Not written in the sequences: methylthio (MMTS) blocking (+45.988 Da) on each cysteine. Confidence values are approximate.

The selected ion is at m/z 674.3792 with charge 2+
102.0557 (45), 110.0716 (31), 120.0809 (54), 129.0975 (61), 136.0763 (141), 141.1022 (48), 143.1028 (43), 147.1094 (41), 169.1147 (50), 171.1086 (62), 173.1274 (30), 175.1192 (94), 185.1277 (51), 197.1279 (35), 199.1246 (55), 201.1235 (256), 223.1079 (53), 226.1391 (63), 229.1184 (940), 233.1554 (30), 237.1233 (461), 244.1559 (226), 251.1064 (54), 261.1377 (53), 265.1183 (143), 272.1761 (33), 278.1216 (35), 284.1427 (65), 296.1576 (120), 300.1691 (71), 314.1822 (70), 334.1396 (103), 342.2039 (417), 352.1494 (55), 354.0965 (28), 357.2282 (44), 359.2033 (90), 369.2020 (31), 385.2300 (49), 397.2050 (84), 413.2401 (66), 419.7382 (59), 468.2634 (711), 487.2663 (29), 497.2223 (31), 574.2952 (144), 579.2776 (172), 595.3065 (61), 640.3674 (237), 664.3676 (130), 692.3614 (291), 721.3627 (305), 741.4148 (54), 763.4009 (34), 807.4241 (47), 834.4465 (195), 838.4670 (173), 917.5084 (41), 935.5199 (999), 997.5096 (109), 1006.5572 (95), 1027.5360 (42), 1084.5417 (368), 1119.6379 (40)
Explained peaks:
102.0557,immonium E
185.1277,internal LA
201.1235,a2
229.1184,b2
342.2039,b3
413.2401,b4
419.7382,y8++
468.2634,y9++
579.2776,internal PPTPGE
595.3065,internal PTPGEI
640.3674,y6
741.4148,y7
838.4670,y8
917.5084,y9-H2O
935.5199,y9
1006.5572,y10
1119.6379,y11
Peptide candidates:
* VELAPPTPGEIPK, 99%
Chemical formula: C62H102N14O19
Calculated monoisotopic mass: 1346.7446 Da
Explained intensity: 50%
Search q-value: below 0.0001
Protein match: ATP synthase subunit g (ATP5L, F1NIL3)
Protein positions: 40-52
Neutral mass: 1346.744 Da
Residues the ladder does not order: V1-E2, P8-K13
Apparently also in the isolation window: TYSYLFSQPSR, 2+, precursor 674.83. Ions: y1 175.1192, b2 265.1183, b3 352.1494, y3 359.2033, y4 487.2663, y5 574.2952, y6 721.3627, y7 834.4465, y8 997.5096, y9 1084.5417

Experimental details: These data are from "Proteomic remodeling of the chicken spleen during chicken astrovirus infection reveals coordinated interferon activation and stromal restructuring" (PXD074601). Taxonomy: Gallus gallus. Recorded for this sample: strain: specific-pathogen-free White Leghorn; material: spleen; time: 4 days post-infection. The digesting enzyme was trypsin. MS used: Q Exactive.